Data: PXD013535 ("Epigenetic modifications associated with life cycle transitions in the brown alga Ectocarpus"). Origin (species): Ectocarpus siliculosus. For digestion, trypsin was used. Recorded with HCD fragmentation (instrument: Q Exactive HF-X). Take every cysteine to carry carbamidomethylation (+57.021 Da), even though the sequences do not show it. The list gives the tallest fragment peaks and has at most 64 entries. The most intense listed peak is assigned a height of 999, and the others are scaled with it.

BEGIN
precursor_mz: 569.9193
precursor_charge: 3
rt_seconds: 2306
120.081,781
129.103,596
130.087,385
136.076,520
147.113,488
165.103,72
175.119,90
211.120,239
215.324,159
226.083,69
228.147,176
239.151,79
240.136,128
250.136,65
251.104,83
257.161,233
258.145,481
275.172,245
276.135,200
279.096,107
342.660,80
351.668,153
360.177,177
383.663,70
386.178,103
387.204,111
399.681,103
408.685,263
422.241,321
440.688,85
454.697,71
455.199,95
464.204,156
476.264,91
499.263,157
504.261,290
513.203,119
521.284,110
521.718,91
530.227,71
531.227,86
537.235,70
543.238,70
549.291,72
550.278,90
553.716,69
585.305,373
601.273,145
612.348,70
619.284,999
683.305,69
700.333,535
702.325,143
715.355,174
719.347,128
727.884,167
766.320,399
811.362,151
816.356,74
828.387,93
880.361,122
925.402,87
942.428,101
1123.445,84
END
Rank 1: ARFEDM(+15.99)NQDYFQK
Conf.: confident
Mods: oxidation on M6; Chemical formula: C74H106N20O25S; Calculated mass: 1706.7359 Da; Mass error: +0.1 ppm; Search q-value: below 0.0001; Source protein: Molecular chaperones HSP70/HSC70, HSP70 superfamily (HSP, D8LI58); Location: 350-362; Protein's organism: Ectocarpus siliculosus; Order taken from the database: A1-R2, F3-E4
Annotated peaks: 147.113 (y1), 275.172 (y2), 422.241 (y3), 585.305 (y4), 700.333 (y5), 828.387 (y6), 942.428 (y7), 228.147 (b2), 504.261 (b4), 619.284 (b5), 766.320 (b6), 383.663 (b6^2), 880.361 (b7), 440.688 (b7^2), 1123.445 (b9), 129.103 (y1-H2O), 130.087 (y1-NH3), 257.161 (y2-H2O), 258.145 (y2-NH3), 683.305 (y5-NH3), 811.362 (y6-NH3), 925.402 (y7-NH3), 211.120 (b2-NH3), 601.273 (b5-H2O), 702.325 (b6-CH4SO), 553.716 (b9-NH3^2), 476.264 (a4), 251.104 (int(DY-CO)), 276.135 (int(FQ)), 279.096 (int(DY)), 120.081 (imm. F), 136.076 (imm. Y)